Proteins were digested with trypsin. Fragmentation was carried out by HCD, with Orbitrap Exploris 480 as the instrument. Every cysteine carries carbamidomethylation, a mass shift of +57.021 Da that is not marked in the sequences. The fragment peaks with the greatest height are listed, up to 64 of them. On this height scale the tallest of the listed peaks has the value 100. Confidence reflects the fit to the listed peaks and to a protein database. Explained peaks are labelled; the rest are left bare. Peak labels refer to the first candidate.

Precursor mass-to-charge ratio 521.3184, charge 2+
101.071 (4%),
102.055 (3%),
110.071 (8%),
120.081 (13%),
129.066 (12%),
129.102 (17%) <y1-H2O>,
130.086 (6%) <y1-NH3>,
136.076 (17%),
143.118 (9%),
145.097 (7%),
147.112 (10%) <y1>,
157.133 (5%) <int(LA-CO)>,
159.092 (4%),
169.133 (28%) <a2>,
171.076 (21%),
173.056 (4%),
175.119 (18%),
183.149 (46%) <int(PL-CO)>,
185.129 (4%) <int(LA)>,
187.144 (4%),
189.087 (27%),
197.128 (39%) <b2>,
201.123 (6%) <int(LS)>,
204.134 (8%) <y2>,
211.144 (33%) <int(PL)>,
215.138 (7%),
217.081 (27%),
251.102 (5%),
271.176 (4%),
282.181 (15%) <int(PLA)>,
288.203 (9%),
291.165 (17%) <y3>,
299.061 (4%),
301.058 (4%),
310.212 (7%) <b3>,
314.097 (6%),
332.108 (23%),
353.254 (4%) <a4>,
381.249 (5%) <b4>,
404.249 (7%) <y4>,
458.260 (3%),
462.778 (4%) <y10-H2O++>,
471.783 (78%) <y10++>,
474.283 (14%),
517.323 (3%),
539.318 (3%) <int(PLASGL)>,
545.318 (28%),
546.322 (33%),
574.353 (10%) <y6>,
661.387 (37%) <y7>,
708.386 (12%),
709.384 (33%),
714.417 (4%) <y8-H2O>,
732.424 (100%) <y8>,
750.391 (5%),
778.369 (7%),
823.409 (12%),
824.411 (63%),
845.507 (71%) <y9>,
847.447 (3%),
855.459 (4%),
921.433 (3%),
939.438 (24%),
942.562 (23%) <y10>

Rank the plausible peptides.
VPLASGLLSGK
Match confidence: almost certain, 99%
Likely interfering peptide: TDDYAWLR (2+), giving 175.119: y1 | 217.081: b2 | 288.203: y2 | 332.108: b3 | 474.283: y3 | 545.318: y4 | 708.386: y5 | 823.409: y6